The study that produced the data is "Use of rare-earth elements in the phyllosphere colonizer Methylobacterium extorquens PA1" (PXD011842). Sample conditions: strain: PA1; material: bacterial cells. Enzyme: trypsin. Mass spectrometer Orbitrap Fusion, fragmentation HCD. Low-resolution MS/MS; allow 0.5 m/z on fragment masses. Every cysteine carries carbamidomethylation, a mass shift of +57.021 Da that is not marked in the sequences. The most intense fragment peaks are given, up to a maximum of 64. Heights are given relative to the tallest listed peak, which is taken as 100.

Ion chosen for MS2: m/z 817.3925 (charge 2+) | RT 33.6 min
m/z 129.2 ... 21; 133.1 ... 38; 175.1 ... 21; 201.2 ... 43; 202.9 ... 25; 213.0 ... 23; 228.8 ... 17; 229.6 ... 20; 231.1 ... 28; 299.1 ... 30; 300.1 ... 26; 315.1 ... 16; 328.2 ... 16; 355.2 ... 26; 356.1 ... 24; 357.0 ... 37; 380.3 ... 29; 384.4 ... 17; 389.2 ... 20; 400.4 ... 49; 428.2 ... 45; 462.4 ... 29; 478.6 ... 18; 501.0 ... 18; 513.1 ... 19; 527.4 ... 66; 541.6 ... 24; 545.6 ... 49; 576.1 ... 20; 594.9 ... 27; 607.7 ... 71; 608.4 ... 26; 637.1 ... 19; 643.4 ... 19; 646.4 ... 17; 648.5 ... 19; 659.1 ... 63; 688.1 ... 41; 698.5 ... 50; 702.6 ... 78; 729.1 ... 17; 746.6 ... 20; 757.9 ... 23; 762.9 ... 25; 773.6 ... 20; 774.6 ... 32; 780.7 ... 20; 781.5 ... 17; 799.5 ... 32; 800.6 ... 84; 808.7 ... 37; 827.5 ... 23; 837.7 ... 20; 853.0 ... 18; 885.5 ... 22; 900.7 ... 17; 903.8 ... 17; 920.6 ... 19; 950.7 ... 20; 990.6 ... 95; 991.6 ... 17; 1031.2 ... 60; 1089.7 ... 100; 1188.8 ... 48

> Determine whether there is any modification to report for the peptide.
No, none to report.

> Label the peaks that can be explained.
ion	m/z
y4	462.4
y6	698.5
y7	827.5
y8	990.6
y9	1089.7
y10	1188.8
y10(2+)	594.9
y12(2+)	659.1
y13(2+)	702.6
b5-H2O	428.2
b6-H2O	527.4
y9(2+) or b6	545.6
precursor-H2O(2+)	808.7
y8 isotope	991.6

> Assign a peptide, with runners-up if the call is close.
TESGAVVYEHVSAER (99%)

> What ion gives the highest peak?
It is y9 at m/z 1089.7: the last 9 residues (VYEHVSAER), charge 1+.